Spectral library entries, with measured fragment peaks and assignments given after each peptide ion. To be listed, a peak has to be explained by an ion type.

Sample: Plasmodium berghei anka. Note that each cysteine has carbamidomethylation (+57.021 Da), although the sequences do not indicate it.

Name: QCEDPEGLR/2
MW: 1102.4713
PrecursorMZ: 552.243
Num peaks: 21
158.092 3 y1-NH3
175.119 14 y1
227.103 4 int PE
271.086 4 b2-H2O
272.070 25 b2-NH3
284.124 3 int PEG
286.163 12 y5++
289.096 5 b2
345.225 19 y3
400.129 4 b3-H2O
401.113 7 b3-NH3
474.267 5 y4
488.217 3 y8++
515.156 21 b4-H2O
516.142 5 b4-NH3
543.238 78 precursor-H2O++
571.320 100 y5
686.346 18 y6
797.379 6 y7-H2O
815.390 24 y7
975.419 9 y8
Reliability: firm, 99%

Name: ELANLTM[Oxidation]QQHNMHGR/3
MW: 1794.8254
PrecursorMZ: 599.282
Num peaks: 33
175.119 10 y1
186.087 16 int AN
215.139 74 a2
225.123 10 b2-H2O
232.140 15 y2
243.134 24 b2
296.161 9 b3-H2O
369.199 15 y3
410.204 10 b4-H2O
495.722 9 y8-NH3++
500.241 9 y4
504.234 9 y8++
523.291 7 b5-H2O
545.752 16 y9-CH4SO++
577.751 32 y9++
596.276 37 y10-CH4SO++
614.282 19 y5
619.272 8 y10-H2O++
619.762 15 y10-NH3++
628.275 100 y10++
652.818 16 y11-CH4SO++
675.812 10 y11-H2O++
684.817 50 y11++
709.840 24 y12-CH4SO++
733.327 22 y12-NH3++
741.838 56 y12++
745.358 35 y13-CH4SO++
751.342 29 y6
768.846 20 y13-NH3++
777.357 76 y13++
879.401 12 y7
1007.458 15 y8
1090.497 8 y9-CH4SO
Reliability: firm, 99%

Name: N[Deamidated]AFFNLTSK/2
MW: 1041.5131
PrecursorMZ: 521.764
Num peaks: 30
120.081 92 F immonium
129.102 9 y1-H2O
130.086 4 y1-NH3
147.113 8 y1
159.076 63 a2
187.071 19 b2
200.139 4 int NL-CO
215.139 7 int LT
216.134 3 y2-H2O
228.134 5 int NL
234.145 14 y2
262.119 10 int FN
267.149 22 int FF-CO
295.145 6 int FF
306.145 3 a3
334.140 8 b3
335.193 22 y3
375.203 5 int FNL
409.187 10 int FFN
428.732 9 y7++
448.277 13 y4
476.251 5 int FNLT
544.310 2 y5-H2O
545.293 4 y5-NH3
562.320 58 y5
691.378 3 y6-H2O
709.388 100 y6
838.446 4 y7-H2O
856.456 70 y7
927.493 5 y8
Reliability: firm, 99%

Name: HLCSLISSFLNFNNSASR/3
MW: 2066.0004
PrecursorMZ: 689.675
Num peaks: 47
173.128 13 int SL-CO
175.118 7 y1
201.123 4 int SL
207.112 4 int SF-CO
223.155 6 a2
228.134 5 int LN
235.107 4 int SF
251.150 9 b2
262.150 6 y2
333.188 8 y3
362.693 14 b6++
397.204 7 b7-H2O++
420.219 11 y4
440.721 8 b8-H2O++
480.201 5 b4-H2O
498.212 11 b4
514.254 4 b9-H2O++
534.263 20 y5
583.302 7 a5
593.286 13 b5-H2O
611.296 48 b5
631.279 7 y6-NH3
648.306 49 y6
696.384 4 a6
710.358 4 b12++
710.859 4 b12++ M+1
724.381 31 b6
778.351 5 y7-NH3
793.403 14 b7-H2O
795.374 45 y7
811.413 13 b7
880.434 43 b8-H2O
892.391 24 y8-NH3
898.445 21 b8
909.417 100 y8
1005.474 17 y9-NH3
1017.516 6 a9
1022.500 40 y9
1027.502 24 b9-H2O
1045.513 29 b9
1152.544 4 y10-NH3
1158.594 7 b10
1169.567 8 y10
1256.605 6 y11
1272.634 5 b11
1326.609 4 y12-NH3
1343.634 5 y12
Reliability: firm, 99%

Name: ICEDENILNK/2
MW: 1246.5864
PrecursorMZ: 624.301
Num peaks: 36
129.102 35 y1-H2O
130.086 11 y1-NH3
133.043 13 C(cam) immonium
147.113 18 y1
200.139 9 int NI-CO
228.134 7 int NI
243.146 6 y2-H2O
244.092 10 int EN
244.129 12 y2-NH3
246.127 14 a2
261.156 39 y2
262.085 14 int CE-CO
274.122 36 b2
290.080 13 int CE
359.120 11 int DEN
374.240 42 y3
403.164 6 b3
405.107 8 int CED
472.204 9 int DENI
487.323 14 y4
488.163 9 int EDEN
534.150 6 int CEDE
558.753 7 y9-H2O++
567.759 28 y9++
601.367 14 y5
730.407 22 y6
744.252 11 b6-NH3
761.277 21 b6
845.437 55 y7
857.336 5 b7-NH3
874.361 8 b7
956.471 18 y8-H2O
957.456 8 y8-NH3
974.478 100 y8
1117.479 10 y9-NH3
1134.510 79 y9
Reliability: firm, 99%